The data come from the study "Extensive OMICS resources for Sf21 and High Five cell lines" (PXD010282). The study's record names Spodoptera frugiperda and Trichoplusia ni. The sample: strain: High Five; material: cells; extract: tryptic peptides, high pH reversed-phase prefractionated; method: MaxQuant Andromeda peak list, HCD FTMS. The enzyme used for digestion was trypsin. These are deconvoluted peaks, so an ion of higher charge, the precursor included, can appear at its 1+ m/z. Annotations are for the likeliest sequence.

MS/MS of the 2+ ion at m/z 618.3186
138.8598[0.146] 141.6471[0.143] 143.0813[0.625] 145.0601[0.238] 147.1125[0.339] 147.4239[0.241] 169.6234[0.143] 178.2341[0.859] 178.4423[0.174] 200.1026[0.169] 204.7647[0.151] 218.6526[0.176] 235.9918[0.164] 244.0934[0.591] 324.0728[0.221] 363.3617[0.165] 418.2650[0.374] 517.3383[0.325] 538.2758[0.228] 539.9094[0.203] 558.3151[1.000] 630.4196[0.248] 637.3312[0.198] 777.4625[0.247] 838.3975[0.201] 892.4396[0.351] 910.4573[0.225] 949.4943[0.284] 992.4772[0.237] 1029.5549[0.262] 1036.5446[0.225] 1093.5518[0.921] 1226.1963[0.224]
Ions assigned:
147.11 y1 +K
418.27 y4 +ATV
517.34 y5 +V
630.42 y6 +I
777.46 y7 +M(+15.99)
949.49 y9 +GD
1036.54 y10 +S
1093.55 y11 +G
143.08 b2 +AA
200.10 b3 +G
1029.55 y11-CH4SO
538.28 y11-H2O 2+
Peptide matches:
1) AAGSGDM(+15.99)IVATVK, probability 99%
Formula: C51H90N14O19S; Theoretical neutral mass: 1234.6227 Da; Precursor error: -0.1 ppm; Intensity explained: 41%; Backbone bonds with an ion: 8 of 12; From protein: Large ribosomal subunit protein uL14 (LOC118279949, Q962Y9); Residues: 54-66; Precursor neutral mass: 1234.623 Da; Order not fixed by the main ion series: G5-D6, A10-V12